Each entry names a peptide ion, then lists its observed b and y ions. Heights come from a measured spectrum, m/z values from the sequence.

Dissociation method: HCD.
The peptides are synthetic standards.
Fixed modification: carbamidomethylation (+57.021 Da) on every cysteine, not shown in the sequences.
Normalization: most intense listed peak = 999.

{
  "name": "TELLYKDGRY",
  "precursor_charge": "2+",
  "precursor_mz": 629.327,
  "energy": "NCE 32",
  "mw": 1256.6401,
  "peakList": [[182.0812, 50, "y1"], [231.0975, 999, "b2"], [319.6665, 30, "y5 2+"], [344.1816, 619, "b3"], [395.2037, 450, "y3"], [401.1981, 110, "y6 2+"], [457.2657, 100, "b4"], [457.7402, 140, "y7 2+"], [510.2307, 250, "y4"], [514.2822, 360, "y8 2+"], [538.7904, 30, "b9 2+"], [578.8035, 70, "y9 2+"], [620.3290, 80, "b5"], [638.3256, 559, "y5"], [801.3890, 959, "y6"], [863.4509, 60, "b7"], [914.4730, 549, "y7"], [1027.5571, 300, "y8"], [1156.5997, 20, "y9"]]
}

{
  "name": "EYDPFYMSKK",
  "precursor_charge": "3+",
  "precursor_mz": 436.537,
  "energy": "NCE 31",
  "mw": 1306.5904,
  "peakList": [[147.1128, 200, "y1"], [275.2078, 120, "y2"], [328.6754, 70, "y5 2+"], [362.2398, 280, "y3"], [402.2097, 110, "y6 2+"], [408.1401, 20, "b3"], [450.7360, 999, "y7 2+"], [493.2803, 430, "y4"], [508.2495, 130, "y8 2+"], [656.3436, 739, "y5"], [803.4120, 440, "y6"], [900.4648, 50, "y7"]]
}

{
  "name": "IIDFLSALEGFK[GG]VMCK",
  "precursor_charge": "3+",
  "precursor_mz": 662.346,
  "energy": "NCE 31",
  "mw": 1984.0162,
  "peakList": [[147.1128, 140, "y1"], [227.1754, 569, "b2"], [307.1435, 360, "y2"], [342.2024, 220, "b3"], [438.1839, 470, "y3"], [489.2708, 140, "b4"], [492.2437, 70, "y7 2+"], [537.2524, 330, "y4"], [613.3070, 80, "y9 2+"], [692.3416, 430, "y11 2+"], [748.8836, 200, "y12 2+"], [760.4240, 130, "b7"], [779.3903, 350, "y5"], [822.4178, 100, "y13 2+"], [879.9313, 599, "y14 2+"], [926.4587, 110, "y6"], [936.4733, 130, "y15 2+"], [983.4801, 999, "y7"], [1112.5227, 769, "y8"], [1225.6068, 450, "y9"], [1296.6439, 250, "y10"], [1383.6759, 280, "y11"]]
}

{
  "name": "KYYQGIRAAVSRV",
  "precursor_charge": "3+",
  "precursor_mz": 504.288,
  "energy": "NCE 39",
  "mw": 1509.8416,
  "peakList": [[118.0863, 27, "y1"], [274.1874, 13, "y2"], [292.1656, 40, "b2"], [361.2194, 67, "y3"], [379.7352, 27, "y7 2+"], [436.2773, 13, "y8 2+"], [460.2878, 40, "y4"], [464.7880, 122, "y9 2+"], [528.8173, 203, "y10 2+"], [531.3250, 67, "y5"], [602.3621, 135, "y6"], [610.3489, 891, "y11 2+"], [619.3380, 27, "b11 2+"], [691.8806, 999, "y12 2+"], [697.3886, 67, "b12 2+"]]
}

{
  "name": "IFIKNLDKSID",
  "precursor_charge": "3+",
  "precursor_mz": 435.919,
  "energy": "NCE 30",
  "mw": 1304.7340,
  "peakList": [[134.0448, 579, "y1"], [247.1288, 200, "y2"], [261.1598, 500, "b2"], [334.1609, 40, "y3"], [462.2558, 320, "y4"], [466.7560, 999, "y8 2+"], [523.2980, 579, "y9 2+"], [577.2828, 280, "y5"], [596.8323, 779, "y10 2+"], [616.3817, 150, "b5"], [690.3668, 180, "y6"], [804.4098, 649, "y7"], [932.5048, 370, "y8"]]
}

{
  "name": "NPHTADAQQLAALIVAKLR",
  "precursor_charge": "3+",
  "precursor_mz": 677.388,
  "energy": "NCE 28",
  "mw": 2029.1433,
  "peakList": [[175.1190, 125, "y1"], [288.2030, 125, "y2"], [349.1619, 62, "b3"], [350.2474, 187, "y6 2+"], [406.7895, 187, "y7 2+"], [416.2980, 187, "y3"], [418.1883, 250, "b8 2+"], [442.3080, 187, "y8 2+"], [450.2096, 62, "b4"], [477.8266, 187, "y9 2+"], [482.2176, 500, "b9 2+"], [487.3351, 375, "y4"], [534.3686, 187, "y10 2+"], [538.7596, 312, "b10 2+"], [574.2782, 437, "b11 2+"], [586.4035, 812, "y5"], [609.7968, 562, "b12 2+"], [666.3387, 375, "b13 2+"], [697.9457, 125, "y13 2+"], [699.4875, 999, "y6"], [707.3107, 62, "b7"], [755.4592, 62, "y14 2+"], [790.9778, 437, "y15 2+"], [812.5717, 687, "y7"], [835.3693, 187, "b8"], [841.5016, 687, "y16 2+"], [883.6088, 999, "y8"], [910.0311, 687, "y17 2+"], [954.6459, 937, "y9"], [963.4279, 375, "b9"], [1067.7300, 312, "y10"], [1331.6703, 62, "b13"]]
}

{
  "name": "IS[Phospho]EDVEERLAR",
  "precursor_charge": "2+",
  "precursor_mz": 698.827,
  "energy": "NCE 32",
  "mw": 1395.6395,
  "peakList": [[175.1190, 400, "y1"], [322.6956, 200, "y5 2+"], [359.2401, 90, "y3"], [387.2169, 40, "y6 2+"], [436.7511, 999, "y7 2+"], [494.2645, 579, "y8 2+"], [515.3412, 130, "y4"], [558.7858, 150, "y9 2+"], [644.3839, 100, "y5"], [773.4265, 60, "y6"], [872.4948, 40, "y7"], [987.5218, 50, "y8"]]
}

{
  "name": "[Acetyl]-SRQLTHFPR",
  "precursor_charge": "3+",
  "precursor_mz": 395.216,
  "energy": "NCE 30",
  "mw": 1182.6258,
  "peakList": [[175.1190, 460, "y1"], [272.1717, 679, "y2"], [278.6532, 490, "y4 2+"], [286.1510, 180, "b2"], [314.6743, 90, "b5 2+"], [329.1770, 70, "y5 2+"], [383.2037, 230, "b6 2+"], [414.2096, 599, "b3"], [419.2401, 999, "y3"], [456.7379, 20, "b7 2+"], [527.2936, 380, "b4"], [556.2991, 569, "y4"], [628.3413, 500, "b5"], [657.3467, 130, "y5"], [765.4002, 80, "b6"]]
}

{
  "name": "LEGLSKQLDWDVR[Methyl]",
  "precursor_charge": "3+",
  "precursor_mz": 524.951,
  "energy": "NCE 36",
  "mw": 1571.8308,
  "peakList": [[189.1346, 120, "y1"], [243.1339, 200, "b2"], [288.2030, 999, "y2"], [300.1554, 90, "b3"], [403.2299, 80, "y3"], [537.2905, 70, "y8 2+"], [580.8066, 70, "y9 2+"], [589.3093, 270, "y4"], [628.3665, 10, "b6"], [637.3486, 10, "y10 2+"], [665.8593, 110, "y11 2+"], [704.3362, 260, "y5"], [730.3806, 60, "y12 2+"], [756.4250, 30, "b7"], [817.4203, 330, "y6"], [945.4789, 370, "y7"], [1073.5739, 70, "y8"], [1160.6058, 70, "y9"]]
}

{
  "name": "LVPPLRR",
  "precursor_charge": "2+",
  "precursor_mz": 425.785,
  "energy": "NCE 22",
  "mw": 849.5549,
  "peakList": [[175.1190, 20, "y1"], [213.1598, 40, "b2"], [319.7085, 999, "y5 2+"], [369.2427, 20, "y6 2+"], [541.3569, 30, "y4"], [638.4097, 110, "y5"]]
}

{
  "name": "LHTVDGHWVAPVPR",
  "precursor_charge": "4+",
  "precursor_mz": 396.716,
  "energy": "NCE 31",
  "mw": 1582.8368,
  "peakList": [[136.5895, 30, "y2 2+"], [175.1190, 320, "y1"], [234.6501, 50, "y4 2+"], [251.1503, 280, "b2"], [270.1686, 10, "y5 2+"], [272.1717, 999, "y2"], [352.1979, 50, "b3"], [371.2401, 60, "y3"], [380.6905, 140, "b7 2+"], [468.2929, 310, "y4"], [473.7301, 380, "b8 2+"], [523.2643, 230, "b9 2+"], [558.7829, 190, "b10 2+"], [566.2933, 20, "b5"], [623.3148, 20, "b6"], [760.3737, 210, "b7"]]
}

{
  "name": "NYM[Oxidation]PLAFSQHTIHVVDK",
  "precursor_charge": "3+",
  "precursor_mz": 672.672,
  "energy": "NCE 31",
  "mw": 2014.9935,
  "peakList": [[147.1128, 80, "y1"], [262.1397, 120, "y2"], [278.1135, 210, "b2"], [361.2082, 120, "y3"], [425.1489, 220, "b3"], [460.2766, 60, "y4"], [474.7667, 20, "y8 2+"], [582.3120, 50, "y10 2+"], [597.3355, 110, "y5"], [655.8462, 80, "y11 2+"], [691.3647, 190, "y12 2+"], [747.9068, 90, "y13 2+"], [796.4332, 999, "y14 2+"], [811.4672, 90, "y7"], [869.9509, 180, "y15 2+"], [948.5261, 100, "y8"], [1076.5847, 20, "y9"], [1163.6167, 70, "y10"], [1310.6852, 40, "y11"]]
}